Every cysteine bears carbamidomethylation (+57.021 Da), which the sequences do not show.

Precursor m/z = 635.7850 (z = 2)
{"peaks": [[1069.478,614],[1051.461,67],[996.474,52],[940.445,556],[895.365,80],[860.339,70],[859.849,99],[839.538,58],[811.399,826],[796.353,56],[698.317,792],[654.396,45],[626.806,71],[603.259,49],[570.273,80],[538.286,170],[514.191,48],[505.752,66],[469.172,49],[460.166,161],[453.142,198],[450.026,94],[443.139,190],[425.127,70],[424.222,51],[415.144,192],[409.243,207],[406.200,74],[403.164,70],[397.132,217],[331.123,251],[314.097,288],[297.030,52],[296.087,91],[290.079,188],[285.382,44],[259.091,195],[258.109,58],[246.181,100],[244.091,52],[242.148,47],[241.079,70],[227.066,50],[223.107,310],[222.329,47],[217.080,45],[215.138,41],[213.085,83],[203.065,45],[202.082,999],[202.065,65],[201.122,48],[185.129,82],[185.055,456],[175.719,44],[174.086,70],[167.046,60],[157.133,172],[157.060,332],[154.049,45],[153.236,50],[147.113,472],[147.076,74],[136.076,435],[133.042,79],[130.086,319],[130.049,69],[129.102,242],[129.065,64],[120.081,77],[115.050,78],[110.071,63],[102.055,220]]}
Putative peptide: SNEELCEYVK, confident, 99%
Modifications: only the fixed ones
Monoisotopic mass: 1269.5547 Da
Bond coverage: 8 of 9
Source protein: Protein phosphatase 1B (PPM1B, O75688)
Species: Homo sapiens
Order not fixed by the main ion series: S1-N2
Labelled peaks: b2 202.082, y6 811.399, y5 698.317, y8 1069.478, y7 940.445, y1 147.113, b2-NH3 185.055, imm(Y) 136.076, y1-NH3 130.086, b3-NH3 314.097, b3 331.123, y1-H2O 129.102, imm(E) 102.055, y3 409.243, int(CEY) 453.142, int(EE) 259.091, b4-NH3 443.139, int(CE) 290.079, y4 538.286, b4 460.166, y2 246.181, imm(C(cam)) 133.042, y6 2+ 406.200, int(ELC) 403.164, a2 174.086, int(EE-H2O) 241.079, y8-H2O 1051.461, int(NE) 244.091

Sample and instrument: The analysed material came from Homo sapiens. Recorded for this sample: material: colorectal tissue, microdissected cells (FFPE); clinical group: normal mucosa. MS/MS fragmentation: HCD.